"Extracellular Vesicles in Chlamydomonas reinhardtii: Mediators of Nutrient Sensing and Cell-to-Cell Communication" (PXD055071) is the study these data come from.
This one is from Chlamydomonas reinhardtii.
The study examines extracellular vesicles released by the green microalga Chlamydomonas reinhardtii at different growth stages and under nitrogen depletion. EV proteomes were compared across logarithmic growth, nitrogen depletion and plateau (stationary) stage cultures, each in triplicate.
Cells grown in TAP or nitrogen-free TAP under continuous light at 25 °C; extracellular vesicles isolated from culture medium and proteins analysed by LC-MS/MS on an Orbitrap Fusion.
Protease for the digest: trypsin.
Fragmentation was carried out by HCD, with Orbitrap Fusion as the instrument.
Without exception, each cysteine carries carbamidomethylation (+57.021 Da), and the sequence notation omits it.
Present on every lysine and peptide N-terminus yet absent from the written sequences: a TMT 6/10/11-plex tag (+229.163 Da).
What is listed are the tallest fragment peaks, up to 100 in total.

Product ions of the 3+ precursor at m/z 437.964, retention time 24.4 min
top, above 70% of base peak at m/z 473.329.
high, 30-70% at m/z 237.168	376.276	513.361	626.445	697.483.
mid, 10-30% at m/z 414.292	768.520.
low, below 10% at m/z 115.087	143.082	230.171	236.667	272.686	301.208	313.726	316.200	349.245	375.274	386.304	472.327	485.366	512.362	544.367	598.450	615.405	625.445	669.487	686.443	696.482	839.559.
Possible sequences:
- ALVLAAAPK (confidence 0.99)
Monoisotopic mass: 1310.8692 Da
Matched intensity: 94%
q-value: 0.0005
Organism: Chlamydomonas reinhardtii
Precursor neutral mass: 1310.870 Da
Order not fixed by the main ion series: none
Labelled peaks:
AA-28 internal 115.087
AA internal 143.082
cleaved tag 230.171
y2^2+ 237.168
y3^2+ 272.686
b1 301.208
y1 376.276
b2 414.292
y2 473.329
a3 485.366
b3 513.361
y3 544.367
a4 598.450
y4 615.405
b4 626.445
a5 669.487
y5 686.443
b5 697.483
b6 768.520
b7 839.559